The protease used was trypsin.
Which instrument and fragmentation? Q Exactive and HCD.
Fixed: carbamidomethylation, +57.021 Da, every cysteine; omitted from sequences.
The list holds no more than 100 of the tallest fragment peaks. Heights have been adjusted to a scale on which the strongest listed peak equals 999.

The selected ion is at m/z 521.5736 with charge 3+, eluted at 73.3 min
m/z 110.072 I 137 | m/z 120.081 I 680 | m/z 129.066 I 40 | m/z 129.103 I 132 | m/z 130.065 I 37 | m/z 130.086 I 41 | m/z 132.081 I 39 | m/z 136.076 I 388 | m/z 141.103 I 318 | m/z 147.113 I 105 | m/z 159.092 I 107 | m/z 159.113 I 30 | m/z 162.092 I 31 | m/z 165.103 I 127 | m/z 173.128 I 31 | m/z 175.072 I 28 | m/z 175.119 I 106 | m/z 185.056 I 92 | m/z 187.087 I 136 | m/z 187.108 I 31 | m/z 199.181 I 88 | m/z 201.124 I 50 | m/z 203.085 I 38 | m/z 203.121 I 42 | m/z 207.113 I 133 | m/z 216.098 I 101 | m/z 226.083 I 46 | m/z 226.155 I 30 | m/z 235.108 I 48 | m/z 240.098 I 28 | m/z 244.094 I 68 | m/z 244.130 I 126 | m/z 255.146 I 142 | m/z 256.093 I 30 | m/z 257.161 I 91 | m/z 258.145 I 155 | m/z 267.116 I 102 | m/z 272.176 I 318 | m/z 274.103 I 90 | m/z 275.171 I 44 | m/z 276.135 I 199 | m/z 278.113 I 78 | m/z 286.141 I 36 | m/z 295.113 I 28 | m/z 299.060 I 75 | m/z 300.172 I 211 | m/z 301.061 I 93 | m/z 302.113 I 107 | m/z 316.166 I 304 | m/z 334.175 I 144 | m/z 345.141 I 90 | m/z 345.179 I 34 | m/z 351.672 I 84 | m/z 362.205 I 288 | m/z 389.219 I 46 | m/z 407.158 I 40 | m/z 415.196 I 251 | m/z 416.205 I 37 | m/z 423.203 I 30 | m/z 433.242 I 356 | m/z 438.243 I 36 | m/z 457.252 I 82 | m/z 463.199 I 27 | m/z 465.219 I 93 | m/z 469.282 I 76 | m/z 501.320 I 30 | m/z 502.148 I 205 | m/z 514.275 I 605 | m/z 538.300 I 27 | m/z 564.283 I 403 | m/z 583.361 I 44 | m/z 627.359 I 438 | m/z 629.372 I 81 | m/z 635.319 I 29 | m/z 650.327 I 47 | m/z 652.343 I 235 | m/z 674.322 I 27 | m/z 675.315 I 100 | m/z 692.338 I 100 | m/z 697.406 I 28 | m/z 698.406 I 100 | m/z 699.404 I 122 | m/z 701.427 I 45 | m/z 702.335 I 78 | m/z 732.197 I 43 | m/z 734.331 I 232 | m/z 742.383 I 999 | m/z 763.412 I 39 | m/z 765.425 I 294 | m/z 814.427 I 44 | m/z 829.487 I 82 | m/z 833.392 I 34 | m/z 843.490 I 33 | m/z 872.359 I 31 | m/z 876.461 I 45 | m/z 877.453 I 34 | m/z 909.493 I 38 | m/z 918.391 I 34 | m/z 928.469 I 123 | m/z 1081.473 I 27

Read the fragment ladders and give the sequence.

At charge 3+, a precursor m/z of 521.5736 gives a neutral mass of 1561.699 Da.

y series, read from the C-terminus, starting from water plus a proton (19.018):
y1 147.113: +128.095 = K
y2 275.171: +128.058 = Q
y3 362.205: +87.034 = S
y4 433.242: +71.037 = A
y5 564.283: +131.041 = M
y6 692.338: +128.055 = Q
Spacing between the final y ion and MH+: 870.37 = an open gap

The b series is read from the N-terminus and starts from a proton (1.007):
b2 235.108: +234.101 = possibly A + Y, or F + S, or H + P (order not shown)
b3 334.175: +99.067 = V
b4 465.219: +131.044 = M

The complement of y 692.338 lies 406.16 from b 465.219: an open gap

From these steps alone: <234.101>VM<406.16>QMASQK.

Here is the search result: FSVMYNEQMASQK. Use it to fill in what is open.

- FS: calculated 234.100, observed 234.101
- YNE: calculated 406.149, observed 406.16
Total: 1561.691 Da calculated, 1561.699 Da from the precursor.

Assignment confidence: near certain, 99%
Identified fragments: 120.081 immonium F, 129.103 y1-H2O, 130.086 y1-NH3, 136.076 immonium Y, 147.113 y1, 207.113 a2, 235.108 b2, 257.161 y2-H2O, 258.145 y2-NH3, 275.171 y2, 316.166 b3-H2O, 334.175 b3, 345.179 y3-NH3, 362.205 y3, 407.158 internal YNE, 433.242 y4, 465.219 b4, 564.283 y5, 674.322 y6-H2O, 675.315 y6-NH3, 692.338 y6, 918.391 y8-NH3, 1081.473 y9-NH3